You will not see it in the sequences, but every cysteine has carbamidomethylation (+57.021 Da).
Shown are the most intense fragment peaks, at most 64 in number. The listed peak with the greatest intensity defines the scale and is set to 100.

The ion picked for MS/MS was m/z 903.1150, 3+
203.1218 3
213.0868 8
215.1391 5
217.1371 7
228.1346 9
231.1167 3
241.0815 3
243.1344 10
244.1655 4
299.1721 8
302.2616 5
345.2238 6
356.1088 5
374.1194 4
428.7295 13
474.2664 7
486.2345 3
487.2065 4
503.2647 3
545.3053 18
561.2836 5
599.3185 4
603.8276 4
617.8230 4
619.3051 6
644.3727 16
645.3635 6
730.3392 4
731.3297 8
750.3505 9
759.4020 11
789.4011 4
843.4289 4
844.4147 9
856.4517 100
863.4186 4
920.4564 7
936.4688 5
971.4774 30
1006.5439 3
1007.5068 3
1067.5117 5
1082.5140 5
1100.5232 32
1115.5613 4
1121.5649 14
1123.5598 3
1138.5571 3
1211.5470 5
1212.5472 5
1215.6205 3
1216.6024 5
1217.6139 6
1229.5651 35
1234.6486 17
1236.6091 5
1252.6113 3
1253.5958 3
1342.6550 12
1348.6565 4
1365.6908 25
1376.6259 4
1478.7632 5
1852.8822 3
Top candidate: LNAFGLKFDDLMIEEDPDVAEAVR
Confidence: 0.99
Alternative assignments: none in contention
Modifications: none
Formula: C120H187N29O40S
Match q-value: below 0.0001
Precursor neutral mass: 2706.323 Da
Labelled peaks:
345.2238,y3
474.2664,y4
545.3053,y5
644.3727,y6
759.4020,y7
856.4517,y8
428.7295,y8^2+
971.4774,y9
1100.5232,y10
1229.5651,y11
1342.6550,y12
228.1346,b2
299.1721,b3
503.2647,b5
1006.5439,b9
1121.5649,b10
561.2836,b10^2+
1234.6486,b11
617.8230,b11^2+
1365.6908,b12
1478.7632,b13
1082.5140,y10-H2O
1211.5470,y11-H2O
1212.5472,y11-NH3
599.3185,b6-NH3
1217.6139,b11-NH3
1348.6565,b12-NH3
213.0868,int DP
215.1391,int IE-CO
243.1344,int IE
356.1088,int EED-H2O
374.1194,int EED
487.2065,int IEED

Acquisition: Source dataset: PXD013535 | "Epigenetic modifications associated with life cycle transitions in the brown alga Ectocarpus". Source organism: Ectocarpus siliculosus. Sample conditions: strain: Ec32; material: histones from isolated nuclei; extract: acid-extracted histones, SDS-PAGE gel band, protease digest. Proteins were cut into peptides with trypsin. Which instrument and fragmentation? Q Exactive HF-X and HCD.